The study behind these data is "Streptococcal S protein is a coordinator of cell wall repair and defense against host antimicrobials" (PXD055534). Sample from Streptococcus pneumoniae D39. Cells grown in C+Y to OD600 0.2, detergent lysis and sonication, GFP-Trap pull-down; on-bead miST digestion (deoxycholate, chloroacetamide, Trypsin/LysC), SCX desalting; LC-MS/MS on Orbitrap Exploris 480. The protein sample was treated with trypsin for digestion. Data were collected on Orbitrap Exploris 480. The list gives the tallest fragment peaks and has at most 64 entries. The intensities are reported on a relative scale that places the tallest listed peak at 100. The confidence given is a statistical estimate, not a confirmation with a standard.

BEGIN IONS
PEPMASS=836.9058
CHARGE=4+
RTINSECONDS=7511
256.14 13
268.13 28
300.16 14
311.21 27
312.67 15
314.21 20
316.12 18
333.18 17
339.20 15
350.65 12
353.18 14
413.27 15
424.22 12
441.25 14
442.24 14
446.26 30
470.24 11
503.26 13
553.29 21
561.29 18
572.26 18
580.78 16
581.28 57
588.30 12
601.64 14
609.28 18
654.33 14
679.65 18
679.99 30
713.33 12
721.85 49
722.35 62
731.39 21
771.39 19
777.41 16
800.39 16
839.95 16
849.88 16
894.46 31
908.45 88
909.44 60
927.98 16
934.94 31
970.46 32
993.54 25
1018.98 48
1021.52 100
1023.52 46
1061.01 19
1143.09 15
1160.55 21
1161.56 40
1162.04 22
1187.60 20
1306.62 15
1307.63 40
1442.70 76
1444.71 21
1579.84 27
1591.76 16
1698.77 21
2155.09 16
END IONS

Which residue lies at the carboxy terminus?
The residue is lysine (K).

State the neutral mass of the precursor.
The calculation (m/z − 1.00728) × 4 returns 3343.594 Da.

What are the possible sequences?
LWSGHPVM(+15.99)VPSTPAGIMEMFHEYGIDLEGK 0.90

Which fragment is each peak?
1442.70 is y26-NH3^2, 581.28 is b5, 1018.98 is y18^2, 1023.52 is b9, 1307.63 is y11, 1161.56 is b21^2, 970.46 is y17^2, 894.46 is y8, 934.94 is y16^2, 679.99 is y18^3+i, 446.26 is y4, 1698.77 is y14, 553.29 is a5, 731.39 is y7, 1160.55 is y10, 561.29 is y5, 572.26 is y10-NH3^2, 679.65 is y18^3, 333.18 is y3, 777.41 is b7, 849.88 is y14^2, 580.78 is y10^2, 339.20 is internal-PAGI, 654.33 is y11^2, 503.26 is b9-H2O^2, 713.33 is y19^3, 470.24 is internal-PAGIM

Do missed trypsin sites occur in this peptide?
There are none.

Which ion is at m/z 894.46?
At m/z 894.46 the ion is y8, which denotes the last 8 residues (YGIDLEGK), charge 1+.